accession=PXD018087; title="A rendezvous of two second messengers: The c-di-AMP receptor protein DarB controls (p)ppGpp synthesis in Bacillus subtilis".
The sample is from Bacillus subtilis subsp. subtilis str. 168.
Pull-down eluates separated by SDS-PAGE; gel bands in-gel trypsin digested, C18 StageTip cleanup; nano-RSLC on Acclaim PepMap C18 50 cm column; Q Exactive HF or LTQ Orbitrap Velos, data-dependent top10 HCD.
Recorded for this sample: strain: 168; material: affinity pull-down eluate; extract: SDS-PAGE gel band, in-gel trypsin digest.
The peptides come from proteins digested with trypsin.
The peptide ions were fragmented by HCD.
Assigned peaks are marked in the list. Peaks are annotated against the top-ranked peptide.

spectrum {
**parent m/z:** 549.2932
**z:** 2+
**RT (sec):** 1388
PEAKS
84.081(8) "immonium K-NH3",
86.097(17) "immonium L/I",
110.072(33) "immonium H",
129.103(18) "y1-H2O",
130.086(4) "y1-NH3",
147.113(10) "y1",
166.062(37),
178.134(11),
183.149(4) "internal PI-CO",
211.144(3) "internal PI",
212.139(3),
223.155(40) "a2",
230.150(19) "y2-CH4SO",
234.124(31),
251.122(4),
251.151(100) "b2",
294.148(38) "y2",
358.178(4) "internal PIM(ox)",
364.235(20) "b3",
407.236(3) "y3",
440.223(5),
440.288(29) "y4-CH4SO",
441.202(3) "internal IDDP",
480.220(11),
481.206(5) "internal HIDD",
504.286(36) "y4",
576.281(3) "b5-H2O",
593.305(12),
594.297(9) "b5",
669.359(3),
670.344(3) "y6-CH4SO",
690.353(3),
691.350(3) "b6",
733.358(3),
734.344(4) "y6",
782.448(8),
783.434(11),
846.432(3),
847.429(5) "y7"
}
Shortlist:
  LHIDDPIM(ox)K	85%
  none of these	15%
Modified residues: oxidation on M8
Theoretical neutral mass: 1096.5587 Da
Precursor error: +12.0 ppm
Backbone bonds with an ion: 6 of 8
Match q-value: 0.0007
Protein match: CBS domain-containing protein (ykuL, A0A0D1KUC2)
Protein positions: 97-105
Species: Bacillus subtilis
Measured neutral mass: 1096.572 Da
Stretches of unproven order: L1-H2